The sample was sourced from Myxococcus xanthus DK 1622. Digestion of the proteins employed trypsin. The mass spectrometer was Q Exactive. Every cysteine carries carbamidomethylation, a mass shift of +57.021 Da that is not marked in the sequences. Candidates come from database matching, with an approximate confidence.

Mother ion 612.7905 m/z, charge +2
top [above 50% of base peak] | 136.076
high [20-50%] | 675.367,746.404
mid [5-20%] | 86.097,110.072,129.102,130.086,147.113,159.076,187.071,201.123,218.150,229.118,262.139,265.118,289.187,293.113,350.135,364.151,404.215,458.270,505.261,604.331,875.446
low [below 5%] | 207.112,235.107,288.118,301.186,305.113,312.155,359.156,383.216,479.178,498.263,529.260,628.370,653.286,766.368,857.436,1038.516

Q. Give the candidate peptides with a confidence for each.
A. DAYEAAVTDAAK, probability 99%

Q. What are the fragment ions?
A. 136.076 is imm. Y, 746.404 is y8, 675.367 is y7, 293.113 is int YE, 875.446 is y9, 159.076 is a2, 265.118 is int YE-28, 187.071 is b2, 505.261 is y5, 147.113 is y1, 604.331 is y6, 201.123 is y2-17, 289.187 is y3, 129.102 is y1-18, 350.135 is b3, 364.151 is int AYE, 130.086 is y1-17, 404.215 is y4, 218.150 is y2, 857.436 is y9-18, 1038.516 is y10, 207.112 is int AY-28, 479.178 is b4, 288.118 is int TDA, 359.156 is int TDAA, 235.107 is int AY

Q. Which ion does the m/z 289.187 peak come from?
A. Ion: y3. m/z: 289.187. Corresponds to the last 3 residues (AAK), charge 1+.

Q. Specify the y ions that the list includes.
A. y1, y2, y3, y4, y5, y6, y7, y8, y9 and y10.

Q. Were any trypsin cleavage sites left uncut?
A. None.